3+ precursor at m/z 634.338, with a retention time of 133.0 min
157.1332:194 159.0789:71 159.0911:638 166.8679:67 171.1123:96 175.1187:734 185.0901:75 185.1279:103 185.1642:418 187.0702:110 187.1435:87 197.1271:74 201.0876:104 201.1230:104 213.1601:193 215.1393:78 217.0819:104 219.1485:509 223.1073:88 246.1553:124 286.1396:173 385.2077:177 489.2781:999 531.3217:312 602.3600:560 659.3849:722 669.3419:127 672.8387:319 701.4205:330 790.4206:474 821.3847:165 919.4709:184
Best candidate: LVDGLVAGWAEMGLGSVAR 0.99
Chemical formula: C84H137N23O25S | Explained intensity: 66% | Bond coverage: 9 of 18 | Precursor neutral mass: 1899.992 Da | Residues the ladder does not order: L1-V2, D3-G4, L5-A10, G15-V17
Assignments: 175.1187 [y1], 246.1553 [y2], 489.2781 [y5], 602.3600 [y6], 659.3849 [y7], 790.4206 [y8], 919.4709 [y9], 213.1601 [b2], 385.2077 [b4], 185.1642 [a2], 171.1123 [internal GL], 201.0876 [internal AE], 286.1396 [internal DGL], 159.0911 [W immonium]

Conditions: Species listed for the study: Alteromonas macleodii and Ruegeria pomeroyi DSS-3. The sample: strain: DSS-3; material: cells; medium: acetate. The digestion used trypsin. Measurements were performed with Orbitrap Fusion as the instrument.